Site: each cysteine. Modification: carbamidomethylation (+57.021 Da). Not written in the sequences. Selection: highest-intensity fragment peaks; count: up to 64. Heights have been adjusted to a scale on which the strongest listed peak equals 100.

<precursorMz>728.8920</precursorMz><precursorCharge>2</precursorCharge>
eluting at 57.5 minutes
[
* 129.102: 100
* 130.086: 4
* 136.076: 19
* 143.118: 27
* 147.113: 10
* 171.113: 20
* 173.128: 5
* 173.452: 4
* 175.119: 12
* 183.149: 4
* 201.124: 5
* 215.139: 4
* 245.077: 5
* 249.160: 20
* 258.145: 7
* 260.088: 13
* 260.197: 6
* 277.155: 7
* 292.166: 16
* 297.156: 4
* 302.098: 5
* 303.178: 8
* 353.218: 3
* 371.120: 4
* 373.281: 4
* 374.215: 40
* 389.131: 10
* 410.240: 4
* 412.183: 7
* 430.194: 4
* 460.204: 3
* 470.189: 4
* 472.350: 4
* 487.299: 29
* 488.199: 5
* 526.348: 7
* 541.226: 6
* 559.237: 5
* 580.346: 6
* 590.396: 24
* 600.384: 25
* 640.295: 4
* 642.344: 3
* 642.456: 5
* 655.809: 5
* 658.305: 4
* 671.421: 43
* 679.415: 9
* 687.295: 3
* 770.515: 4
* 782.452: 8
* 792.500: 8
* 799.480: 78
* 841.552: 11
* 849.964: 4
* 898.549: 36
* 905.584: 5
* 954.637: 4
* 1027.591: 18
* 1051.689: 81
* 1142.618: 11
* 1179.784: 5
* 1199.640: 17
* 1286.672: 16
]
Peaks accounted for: 143.118: a2, 171.113: b2, 173.128: int. LS-CO, 175.119: y1, 201.124: int. LS, 245.077: int. DE, 258.145: b3, 260.088: int. SGD, 297.156: b4-H2O, 302.098: int. GDE, 303.178: y2, 374.215: y3, 389.131: int. SGDE, 412.183: b5-H2O, 430.194: b5, 487.299: y4, 541.226: b6-H2O, 559.237: b6, 600.384: y5, 640.295: b7-H2O, 658.305: b7, 671.421: y6, 782.452: y7-NH3, 799.480: y7, 898.549: y8, 1027.591: y9, 1142.618: y10, 1199.640: y11, 1286.672: y12
Plausible peptides:
1. GLSGDEVQALIAQR - near certain
Theoretical neutral mass: 1455.7682 Da
Precursor error: +0.9 ppm
Matched intensity: 53%
Bond coverage: 12 of 13
Taxon: Sulfurospirillum multivorans
Observed mass: 1455.769 Da

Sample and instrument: The study's record names Sulfurospirillum multivorans and Sulfurospirillum cavolei NBRC 109482. Conditions of this sample: material: cells; extract: crude extract, short SDS gel cleanup. The digestion used trypsin. These are HCD spectra acquired on Orbitrap Fusion.